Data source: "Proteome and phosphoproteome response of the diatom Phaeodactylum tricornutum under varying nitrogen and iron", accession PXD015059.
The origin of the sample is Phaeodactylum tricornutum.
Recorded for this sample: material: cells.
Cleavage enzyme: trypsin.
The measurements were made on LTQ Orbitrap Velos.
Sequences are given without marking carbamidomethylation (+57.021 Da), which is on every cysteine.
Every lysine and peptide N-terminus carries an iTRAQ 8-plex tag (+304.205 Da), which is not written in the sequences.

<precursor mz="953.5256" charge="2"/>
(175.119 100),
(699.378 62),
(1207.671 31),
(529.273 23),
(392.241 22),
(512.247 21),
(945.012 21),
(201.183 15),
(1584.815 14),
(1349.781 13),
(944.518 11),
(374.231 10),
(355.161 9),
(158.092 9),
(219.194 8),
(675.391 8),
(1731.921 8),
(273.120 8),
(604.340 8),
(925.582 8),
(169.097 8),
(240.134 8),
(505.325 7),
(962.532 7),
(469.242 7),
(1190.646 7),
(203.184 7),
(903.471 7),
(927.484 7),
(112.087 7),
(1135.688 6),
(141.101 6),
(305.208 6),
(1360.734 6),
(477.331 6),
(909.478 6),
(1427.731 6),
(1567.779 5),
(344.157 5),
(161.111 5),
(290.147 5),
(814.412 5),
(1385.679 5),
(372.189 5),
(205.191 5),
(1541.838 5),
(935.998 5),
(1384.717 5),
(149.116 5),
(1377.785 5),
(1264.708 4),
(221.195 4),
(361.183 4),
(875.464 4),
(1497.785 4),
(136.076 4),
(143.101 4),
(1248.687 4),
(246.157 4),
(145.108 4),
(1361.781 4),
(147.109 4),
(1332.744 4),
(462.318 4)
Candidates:
* SLGNFRLDGIPAADR (confidence 99%)
Mods: only the fixed ones
Chemical formula: C76[13C]7H136N25[15N]O25
Backbone bonds with an ion: 10 of 14
Taxon: Phaeodactylum tricornutum
Measured neutral mass: 1905.037 Da
Order not fixed by the main ion series: G3-R6, P11-A12
Peak annotations: 112.087 imm(R-NH3) | 141.101 internal PA-CO | 158.092 y1-NH3 | 169.097 internal PA | 175.119 y1 | 240.134 internal PAA | 273.120 y2-NH3 | 290.147 y2 | 344.157 y3-NH3 | 355.161 internal PAAD | 361.183 y3 | 392.241 b1 | 477.331 a2 | 505.325 b2 | 512.247 y5-NH3 | 529.273 y5 | 604.340 b8^2 | 699.378 y7 | 814.412 y8 | 909.478 y9-H2O | 927.484 y9 | 944.518 p-H2O^2 | 945.012 p-NH3^2 | 962.532 b6-NH3 | 1190.646 b8-NH3 | 1207.671 b8 | 1264.708 b9 | 1349.781 a10 | 1360.734 b10-NH3 | 1377.785 b10 | 1384.717 y13-NH3 | 1497.785 y14-NH3 | 1731.921 b14